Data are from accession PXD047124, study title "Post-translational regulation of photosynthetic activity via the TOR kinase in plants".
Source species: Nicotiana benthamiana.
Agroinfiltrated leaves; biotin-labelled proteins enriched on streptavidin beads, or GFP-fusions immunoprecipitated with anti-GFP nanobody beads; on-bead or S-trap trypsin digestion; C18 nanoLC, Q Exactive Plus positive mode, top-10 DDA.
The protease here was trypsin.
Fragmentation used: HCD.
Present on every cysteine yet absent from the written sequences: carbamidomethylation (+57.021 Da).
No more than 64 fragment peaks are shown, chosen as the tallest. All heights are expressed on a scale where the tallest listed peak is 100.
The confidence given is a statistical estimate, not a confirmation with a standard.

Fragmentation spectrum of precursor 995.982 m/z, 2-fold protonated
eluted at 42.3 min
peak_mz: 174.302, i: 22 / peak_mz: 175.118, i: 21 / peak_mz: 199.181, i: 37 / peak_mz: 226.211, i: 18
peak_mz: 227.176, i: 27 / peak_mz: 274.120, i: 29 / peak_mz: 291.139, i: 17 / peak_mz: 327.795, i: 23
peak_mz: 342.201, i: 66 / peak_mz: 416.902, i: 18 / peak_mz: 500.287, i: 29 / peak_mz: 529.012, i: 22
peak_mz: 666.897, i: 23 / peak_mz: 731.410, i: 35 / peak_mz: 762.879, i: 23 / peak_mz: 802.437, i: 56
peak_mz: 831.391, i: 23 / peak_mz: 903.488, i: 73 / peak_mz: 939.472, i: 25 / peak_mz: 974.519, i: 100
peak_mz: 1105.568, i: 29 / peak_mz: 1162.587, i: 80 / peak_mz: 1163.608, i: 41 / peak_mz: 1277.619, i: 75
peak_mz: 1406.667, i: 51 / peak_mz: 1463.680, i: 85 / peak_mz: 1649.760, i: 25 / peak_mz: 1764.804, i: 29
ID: LLDWGEDGMATAAETAALR
Reliability: 99%
Chemical formula: C85H135N23O30S
Calculated mass: 1989.9466 Da
Share of listed intensity explained: 72%
Neutral mass: 1989.949 Da
Order taken from the database: A13-L18
Identified fragments:
m/z 175.118: y1
m/z 731.410: y7
m/z 802.437: y8
m/z 903.488: y9
m/z 974.519: y10
m/z 1105.568: y11
m/z 1162.587: y12
m/z 1277.619: y13
m/z 1406.667: y14
m/z 1463.680: y15
m/z 1649.760: y16
m/z 1764.804: y17
m/z 227.176: b2
m/z 342.201: b3
m/z 199.181: a2